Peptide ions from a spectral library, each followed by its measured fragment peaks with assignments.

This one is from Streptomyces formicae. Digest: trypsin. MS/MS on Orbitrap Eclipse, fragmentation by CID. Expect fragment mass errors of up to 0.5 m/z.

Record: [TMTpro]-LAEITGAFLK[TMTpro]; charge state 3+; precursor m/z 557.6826
233.2 1
356.2 6 y3++
356.6 2
388.3 1
405.3 1
407.7 1
416.7 3 b5++
420.2 3 y5++
420.7 1
436.2 13 b6-H2O++
436.7 3
445.3 18 b6++
450.4 4
451.3 94 y1
452.2 11 y1 M+1
470.8 1
471.9 2
479.8 1
480.2 5
480.8 99 b7++
481.3 32
481.9 1
490.2 2
545.8 1
546.4 2
548.8 1
551.7 1
563.3 1
564.0 1
564.4 39 y2
565.4 8 y2 M+1
609.8 2
610.2 3
610.8 100 b9++
611.4 39
612.2 2
618.3 2
693.4 2
711.5 12 y3
712.3 2 y3 M+1
731.4 3 b4
731.7 1
732.5 1
814.5 1
832.6 4 b5
839.5 1
889.5 2 b6
960.6 24 b7
961.1 1
961.6 7
1107.6 1 b8
Confidence in the match: secure, 99%